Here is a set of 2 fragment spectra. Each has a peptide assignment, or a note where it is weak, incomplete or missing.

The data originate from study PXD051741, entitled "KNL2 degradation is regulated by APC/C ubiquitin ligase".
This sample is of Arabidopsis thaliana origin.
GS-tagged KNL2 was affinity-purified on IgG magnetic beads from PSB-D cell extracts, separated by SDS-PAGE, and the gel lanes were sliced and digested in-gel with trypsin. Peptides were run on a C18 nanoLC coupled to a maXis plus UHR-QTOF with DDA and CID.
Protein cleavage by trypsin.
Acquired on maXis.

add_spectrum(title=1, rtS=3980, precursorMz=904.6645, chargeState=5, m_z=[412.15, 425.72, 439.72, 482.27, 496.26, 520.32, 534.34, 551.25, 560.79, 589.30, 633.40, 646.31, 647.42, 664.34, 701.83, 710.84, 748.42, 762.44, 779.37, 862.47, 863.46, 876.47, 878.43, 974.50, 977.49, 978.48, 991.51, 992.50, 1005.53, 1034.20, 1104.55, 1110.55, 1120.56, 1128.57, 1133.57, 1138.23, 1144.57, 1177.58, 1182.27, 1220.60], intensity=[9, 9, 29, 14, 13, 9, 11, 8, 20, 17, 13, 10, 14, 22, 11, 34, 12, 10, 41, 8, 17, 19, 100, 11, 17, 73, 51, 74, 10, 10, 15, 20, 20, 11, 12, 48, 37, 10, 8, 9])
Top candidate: unidentified

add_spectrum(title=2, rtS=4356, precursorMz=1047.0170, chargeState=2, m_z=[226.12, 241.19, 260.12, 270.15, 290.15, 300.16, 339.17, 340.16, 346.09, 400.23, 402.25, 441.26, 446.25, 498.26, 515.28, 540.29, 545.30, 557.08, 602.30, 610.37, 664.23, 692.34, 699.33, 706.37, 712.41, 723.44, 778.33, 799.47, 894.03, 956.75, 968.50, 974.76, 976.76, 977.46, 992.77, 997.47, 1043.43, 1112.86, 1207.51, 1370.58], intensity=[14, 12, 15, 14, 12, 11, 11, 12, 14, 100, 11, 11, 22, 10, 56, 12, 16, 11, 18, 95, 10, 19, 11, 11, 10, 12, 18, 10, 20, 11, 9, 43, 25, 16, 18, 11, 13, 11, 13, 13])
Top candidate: (+26)-IYELM(ox)DAVDDYIPIPQR (prob. 0.40) / none of these (prob. 0.60)
Labelled peaks: 400.23 y3 | 610.37 y5 | 723.44 y6 | 545.30 b4 | 692.34 b5 | 977.46 b8 | 1207.51 b10 | 1370.58 b11